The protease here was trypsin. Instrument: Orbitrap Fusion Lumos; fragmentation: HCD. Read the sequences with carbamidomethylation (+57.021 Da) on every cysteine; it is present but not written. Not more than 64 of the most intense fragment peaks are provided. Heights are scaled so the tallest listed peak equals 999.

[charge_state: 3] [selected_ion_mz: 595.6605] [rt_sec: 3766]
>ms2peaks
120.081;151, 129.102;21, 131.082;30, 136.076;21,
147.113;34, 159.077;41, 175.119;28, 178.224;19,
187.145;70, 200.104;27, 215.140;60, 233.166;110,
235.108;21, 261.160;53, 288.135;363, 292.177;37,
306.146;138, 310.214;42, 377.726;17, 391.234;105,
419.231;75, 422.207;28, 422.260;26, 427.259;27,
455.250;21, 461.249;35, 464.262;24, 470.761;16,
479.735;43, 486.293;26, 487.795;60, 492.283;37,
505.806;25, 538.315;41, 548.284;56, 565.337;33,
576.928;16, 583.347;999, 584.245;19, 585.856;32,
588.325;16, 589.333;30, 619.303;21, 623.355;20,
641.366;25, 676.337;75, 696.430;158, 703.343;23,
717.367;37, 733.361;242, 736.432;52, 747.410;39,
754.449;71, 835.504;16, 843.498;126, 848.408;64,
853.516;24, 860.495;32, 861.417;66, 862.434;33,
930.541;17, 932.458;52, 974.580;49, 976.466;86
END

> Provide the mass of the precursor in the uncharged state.
From (m/z − 1.00728) × 3 we get 1783.960 Da.

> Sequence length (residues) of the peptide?
The peptide has 18 residues.

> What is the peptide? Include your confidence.
QTIQGLLVAQGGASSQAR - secure, 99%

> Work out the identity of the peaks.
y1 at 175.119, y4 at 461.249, y5 at 548.284, y7 at 676.337, y8 at 733.361, y9 at 861.417, y10 at 932.458, b6 at 641.366, b7 at 754.449, b8 at 853.516, y9-H2O 2+ at 422.207, b6-H2O at 623.355, b7-H2O at 736.432, b8-H2O at 835.504

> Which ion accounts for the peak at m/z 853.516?
Assignment for m/z 853.516: b8, i.e. the first 8 residues (QTIQGLLV), charge 1+.